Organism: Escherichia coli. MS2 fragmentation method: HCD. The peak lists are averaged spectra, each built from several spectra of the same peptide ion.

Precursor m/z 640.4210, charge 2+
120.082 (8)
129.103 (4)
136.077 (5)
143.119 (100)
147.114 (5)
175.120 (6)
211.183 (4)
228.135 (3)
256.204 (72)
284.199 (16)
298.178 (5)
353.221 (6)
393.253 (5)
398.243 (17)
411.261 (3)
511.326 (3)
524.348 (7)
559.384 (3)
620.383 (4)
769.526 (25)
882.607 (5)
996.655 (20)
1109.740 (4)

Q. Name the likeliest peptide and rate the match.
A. [Carbamidomethyl]-LLNLPLSILVK (0.99)

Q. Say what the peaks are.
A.
m/z 129.103: y1-18
m/z 143.119: a1
m/z 147.114: y1
m/z 228.135: int(LN)
m/z 256.204: a2
m/z 284.199: b2
m/z 298.178: int(PLS)
m/z 398.243: b3
m/z 411.261: int(LPLS)
m/z 511.326: b4
m/z 524.348: int(PLSIL)
m/z 559.384: y5
m/z 769.526: y7
m/z 882.607: y8
m/z 996.655: y9
m/z 1109.740: y10